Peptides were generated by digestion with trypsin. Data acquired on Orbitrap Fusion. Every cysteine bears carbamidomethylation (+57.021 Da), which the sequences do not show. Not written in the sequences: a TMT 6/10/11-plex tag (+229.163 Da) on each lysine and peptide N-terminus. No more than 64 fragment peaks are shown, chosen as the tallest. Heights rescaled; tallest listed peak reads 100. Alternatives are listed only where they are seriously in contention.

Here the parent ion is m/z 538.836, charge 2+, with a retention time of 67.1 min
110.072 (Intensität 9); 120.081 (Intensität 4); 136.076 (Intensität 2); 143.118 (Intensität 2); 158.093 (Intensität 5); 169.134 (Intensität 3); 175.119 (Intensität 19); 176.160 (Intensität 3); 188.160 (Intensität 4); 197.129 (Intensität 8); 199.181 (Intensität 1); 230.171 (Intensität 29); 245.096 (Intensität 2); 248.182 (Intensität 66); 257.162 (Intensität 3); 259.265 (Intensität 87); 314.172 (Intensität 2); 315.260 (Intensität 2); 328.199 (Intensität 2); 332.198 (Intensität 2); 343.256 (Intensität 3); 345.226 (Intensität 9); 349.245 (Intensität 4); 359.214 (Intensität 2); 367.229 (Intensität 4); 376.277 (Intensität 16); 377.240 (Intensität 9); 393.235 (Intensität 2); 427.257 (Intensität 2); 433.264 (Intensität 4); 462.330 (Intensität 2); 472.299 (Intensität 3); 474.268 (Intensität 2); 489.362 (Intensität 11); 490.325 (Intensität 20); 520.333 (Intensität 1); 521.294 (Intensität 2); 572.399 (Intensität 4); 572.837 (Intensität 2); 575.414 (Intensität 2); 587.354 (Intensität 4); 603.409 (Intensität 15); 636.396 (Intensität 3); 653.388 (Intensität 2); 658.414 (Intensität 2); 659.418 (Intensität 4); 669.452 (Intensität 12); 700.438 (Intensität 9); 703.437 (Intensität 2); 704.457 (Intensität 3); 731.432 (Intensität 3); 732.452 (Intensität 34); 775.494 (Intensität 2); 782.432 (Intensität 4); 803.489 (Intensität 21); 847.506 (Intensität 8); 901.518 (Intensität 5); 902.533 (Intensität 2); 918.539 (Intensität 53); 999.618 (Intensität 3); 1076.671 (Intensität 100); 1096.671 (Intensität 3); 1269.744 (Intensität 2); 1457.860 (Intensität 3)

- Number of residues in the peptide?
  A total of 7 residues.

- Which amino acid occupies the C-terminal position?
  Arginine, R.

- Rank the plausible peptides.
  FLIEAVR (0.99)

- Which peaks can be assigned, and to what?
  {"120.081": "imm F", "158.093": "y1-NH3", "175.119": "y1", "230.171": "whole tag", "257.162": "y2-NH3", "314.172": "int(IEA)", "328.199": "y3-NH3", "345.226": "y3", "349.245": "a1", "377.240": "b1", "427.257": "int(LIEA)", "462.330": "a2", "474.268": "y4", "490.325": "b2", "575.414": "a3", "587.354": "y5", "603.409": "b3", "700.438": "y6", "704.457": "a4", "732.452": "b4", "775.494": "a5", "803.489": "b5", "1076.671": "precursor"}

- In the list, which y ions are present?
  y1, y3, y4, y5 and y6.